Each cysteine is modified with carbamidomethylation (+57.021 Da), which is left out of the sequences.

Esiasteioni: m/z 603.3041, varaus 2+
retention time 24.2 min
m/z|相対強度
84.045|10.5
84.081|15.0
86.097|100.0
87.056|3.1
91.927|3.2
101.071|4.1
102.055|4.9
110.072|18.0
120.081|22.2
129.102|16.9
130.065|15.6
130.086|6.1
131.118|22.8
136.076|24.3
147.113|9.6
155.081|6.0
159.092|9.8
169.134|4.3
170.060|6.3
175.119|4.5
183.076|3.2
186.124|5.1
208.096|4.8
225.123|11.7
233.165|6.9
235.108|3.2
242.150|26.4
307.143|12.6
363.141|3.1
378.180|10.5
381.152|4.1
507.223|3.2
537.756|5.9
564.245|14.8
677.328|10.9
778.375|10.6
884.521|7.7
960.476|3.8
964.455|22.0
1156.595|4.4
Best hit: IQWTLGEACK, 99%
Modifications: only the fixed ones
Chemical formula: C53H84N14O16S
Calculated mass: 1204.5910 Da
Mass error: +2.2 ppm
Explained intensity: 63%
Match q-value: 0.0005
Observed mass: 1204.594 Da
Order taken from the database: I1-Q2
Marked peaks:
- 84.05: imm. E-18
- 84.08: imm. K-17
- 86.10: imm. L/I
- 101.07: imm. Q
- 102.06: imm. E
- 129.10: y1-18
- 130.09: y1-17
- 147.11: y1
- 159.09: imm. W
- 225.12: b2-17
- 242.15: b2
- 307.14: y2
- 378.18: y3
- 507.22: y4
- 537.76: y9-18^2
- 564.25: y5
- 677.33: y6
- 778.38: y7
- 964.46: y8

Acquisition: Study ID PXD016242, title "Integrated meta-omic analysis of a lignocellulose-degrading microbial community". Experimental condition: organism: SEM1b microbial consortium (Ruminiclostridium thermocellum, Coprothermobacter proteolyticus, Methanothermobacter thermautotrophicus and others); material: cells from culture; medium: spruce cellulose medium; time: 13 h. The sample was digested using trypsin. Instrument: Q Exactive, HCD.